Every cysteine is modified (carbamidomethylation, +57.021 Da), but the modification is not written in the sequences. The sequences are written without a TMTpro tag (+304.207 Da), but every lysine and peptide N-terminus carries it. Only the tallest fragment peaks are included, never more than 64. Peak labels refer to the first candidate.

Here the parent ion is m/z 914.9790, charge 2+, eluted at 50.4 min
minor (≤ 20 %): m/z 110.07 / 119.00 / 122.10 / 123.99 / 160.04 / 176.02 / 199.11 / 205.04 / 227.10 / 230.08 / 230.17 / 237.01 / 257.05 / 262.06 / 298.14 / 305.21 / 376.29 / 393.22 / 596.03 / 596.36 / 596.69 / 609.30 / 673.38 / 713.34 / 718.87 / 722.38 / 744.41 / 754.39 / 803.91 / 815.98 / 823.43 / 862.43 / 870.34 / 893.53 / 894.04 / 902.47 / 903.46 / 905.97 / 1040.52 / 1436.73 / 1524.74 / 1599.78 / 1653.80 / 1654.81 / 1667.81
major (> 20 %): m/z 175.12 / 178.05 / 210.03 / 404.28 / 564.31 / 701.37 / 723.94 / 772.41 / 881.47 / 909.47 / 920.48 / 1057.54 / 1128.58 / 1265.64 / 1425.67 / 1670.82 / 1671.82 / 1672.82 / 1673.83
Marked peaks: {"110.07": "immonium H", "175.12": "y1", "199.11": "PT internal", "305.21": "tag ion", "376.29": "a1", "393.22": "y3", "404.28": "b1", "564.31": "b2", "609.30": "y5", "673.38": "a3", "701.37": "b3", "713.34": "y12^2", "718.87": "b10^2", "722.38": "y6", "744.41": "a4", "754.39": "b11^2", "772.41": "b4", "823.43": "y7", "881.47": "a5", "902.47": "y8-18", "903.46": "y8-17", "905.97": "p-18^2", "909.47": "b5", "920.48": "y8", "1040.52": "y9-17", "1057.54": "y9", "1128.58": "y10", "1265.64": "y11", "1425.67": "y12", "1436.73": "b10"}
Possible peptides:
- VCHAHPTLSEAFR 99%
PTMs: only the fixed ones
Chemical formula: C74[13C]7H126N22[15N]2O22S
Theoretical neutral mass: 1827.9375 Da
Cleavages seen: 11 of 12
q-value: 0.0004
Protein match: Dihydrolipoyl dehydrogenase, mitochondrial (Dld, O08749)
Residues: 483-495
Organism: Mus musculus
Measured neutral mass: 1827.943 Da
Residues the ladder does not order: S9-E10

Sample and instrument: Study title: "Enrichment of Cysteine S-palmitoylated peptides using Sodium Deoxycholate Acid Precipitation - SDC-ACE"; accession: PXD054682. The study covers Acyrthosiphon pisum and Mus musculus. Conditions of this sample: material: tissue membrane protein fraction (pooled TMT mix of six tissues); tmt channels: kidney, heart, brain, liver, brown adipose tissue, white adipose tissue (2 replicates each), tissue mixture; extract: SDC-ACE enriched de-palmitoylated peptides; method: TMTpro labelling, high pH RP fractionation, Orbitrap Exploris 480, HCD; fraction: high pH fraction 04. The digestion used trypsin. Fragmentation was carried out by HCD.